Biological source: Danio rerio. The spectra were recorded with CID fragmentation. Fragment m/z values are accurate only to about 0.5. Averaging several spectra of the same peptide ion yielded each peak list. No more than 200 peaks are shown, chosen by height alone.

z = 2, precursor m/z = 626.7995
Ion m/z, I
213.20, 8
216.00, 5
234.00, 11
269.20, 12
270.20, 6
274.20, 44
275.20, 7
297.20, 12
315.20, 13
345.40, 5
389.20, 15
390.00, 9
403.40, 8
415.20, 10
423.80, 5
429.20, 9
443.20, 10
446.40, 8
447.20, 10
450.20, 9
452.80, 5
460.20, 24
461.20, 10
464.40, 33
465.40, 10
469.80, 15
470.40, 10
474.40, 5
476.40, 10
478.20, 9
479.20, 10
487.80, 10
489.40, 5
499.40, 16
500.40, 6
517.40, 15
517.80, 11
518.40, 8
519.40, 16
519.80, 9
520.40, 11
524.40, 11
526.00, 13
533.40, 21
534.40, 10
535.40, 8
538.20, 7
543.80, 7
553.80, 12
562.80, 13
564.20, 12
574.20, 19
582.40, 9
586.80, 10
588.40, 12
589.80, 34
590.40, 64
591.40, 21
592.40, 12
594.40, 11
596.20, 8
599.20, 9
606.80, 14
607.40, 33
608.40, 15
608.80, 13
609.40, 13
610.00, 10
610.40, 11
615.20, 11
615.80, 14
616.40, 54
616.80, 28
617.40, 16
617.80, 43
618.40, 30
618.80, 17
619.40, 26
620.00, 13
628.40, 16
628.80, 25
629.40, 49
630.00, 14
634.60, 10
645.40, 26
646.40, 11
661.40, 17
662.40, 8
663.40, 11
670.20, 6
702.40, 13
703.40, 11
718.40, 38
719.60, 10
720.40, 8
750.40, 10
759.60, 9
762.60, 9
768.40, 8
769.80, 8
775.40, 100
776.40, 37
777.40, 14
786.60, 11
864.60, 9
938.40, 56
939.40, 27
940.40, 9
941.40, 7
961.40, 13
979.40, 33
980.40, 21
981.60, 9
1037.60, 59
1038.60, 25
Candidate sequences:
1) AGSVYGGAGGSDVR	0.99
Modified residues: none | Matched intensity: 44% | Bond coverage: 10 of 13
Fragment matches: 216.00 b3, 274.20 y2, 297.20 b4-H2O, 315.20 b4, 389.20 y3, 450.20 a5, 460.20 b5-H2O, 461.20 b5-H2O 13C, 476.40 y4, 478.20 b5, 533.40 y5, 534.40 y5 13C, 574.20 b7-H2O, 590.40 y6, 591.40 y6 13C, 617.80 precursor-H2O++, 645.40 b8-H2O, 646.40 b8-H2O 13C, 661.40 y7, 662.40 y7 13C, 663.40 b8, 702.40 b9-H2O, 718.40 y8, 719.60 y8 13C, 775.40 y9, 776.40 y9 13C, 938.40 y10, 939.40 y10 13C, 961.40 b12-H2O, 979.40 b12, 980.40 b12 13C, 1037.60 y11, 1038.60 y11 13C